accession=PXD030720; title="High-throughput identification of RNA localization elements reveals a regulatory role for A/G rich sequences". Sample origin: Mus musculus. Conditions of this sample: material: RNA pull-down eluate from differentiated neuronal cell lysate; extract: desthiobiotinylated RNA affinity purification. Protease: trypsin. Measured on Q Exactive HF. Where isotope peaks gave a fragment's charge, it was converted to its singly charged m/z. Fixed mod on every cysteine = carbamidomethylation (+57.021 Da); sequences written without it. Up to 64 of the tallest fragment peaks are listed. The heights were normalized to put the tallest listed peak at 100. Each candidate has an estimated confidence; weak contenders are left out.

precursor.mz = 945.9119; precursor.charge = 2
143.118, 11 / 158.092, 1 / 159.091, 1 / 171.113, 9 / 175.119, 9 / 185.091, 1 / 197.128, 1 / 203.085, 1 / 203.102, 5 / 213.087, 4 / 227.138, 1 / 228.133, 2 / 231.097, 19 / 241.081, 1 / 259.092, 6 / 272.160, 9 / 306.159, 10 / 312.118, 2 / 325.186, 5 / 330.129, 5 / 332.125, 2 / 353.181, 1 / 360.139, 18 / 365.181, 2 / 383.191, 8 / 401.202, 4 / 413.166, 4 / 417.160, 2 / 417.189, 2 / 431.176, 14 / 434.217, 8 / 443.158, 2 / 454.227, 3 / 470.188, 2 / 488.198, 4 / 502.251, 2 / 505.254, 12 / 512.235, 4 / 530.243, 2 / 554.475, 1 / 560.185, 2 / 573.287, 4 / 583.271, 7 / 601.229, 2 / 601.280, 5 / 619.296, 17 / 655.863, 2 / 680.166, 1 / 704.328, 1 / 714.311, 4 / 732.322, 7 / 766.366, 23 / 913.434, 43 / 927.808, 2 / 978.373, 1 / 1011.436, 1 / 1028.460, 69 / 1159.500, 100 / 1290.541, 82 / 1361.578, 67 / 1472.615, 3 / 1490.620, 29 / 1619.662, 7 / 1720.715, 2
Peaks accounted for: a2 (143.12) | y1-NH3 (158.09) | b2 (171.11) | y1 (175.12) | internal AM (203.09) | internal TE-CO (203.10) | internal TE-H2O (213.09) | internal TE (231.10) | internal EE-H2O (241.08) | internal EE (259.09) | b3 (272.16) | y2 (306.16) | internal EEA-H2O (312.12) | internal EEA (330.13) | internal EAM (332.13) | internal TEE (360.14) | b4-H2O (383.19) | b4 (401.20) | y3-NH3 (417.19) | internal TEEA (431.18) | y3 (434.22) | a5 (502.25) | y4 (505.25) | b5-H2O (512.24) | b5 (530.24) | a6 (573.29) | b6-H2O (583.27) | b6 (601.28) | y5 (619.30) | a7 (704.33) | b7-H2O (714.31) | b7 (732.32) | y6 (766.37) | y7 (913.43) | y8-NH3 (1011.44) | y8 (1028.46) | y9 (1159.50) | y10 (1290.54) | y11 (1361.58) | y12-H2O (1472.62) | y12 (1490.62) | y13 (1619.66) | y14 (1720.72)
Possible sequences:
1. GITEEAMMDFFNAQMR 99%
Modified residues: none | Monoisotopic mass: 1889.8110 Da | Organism: Mus musculus | Measured neutral mass: 1889.809 Da | Stretches of unproven order: G1-I2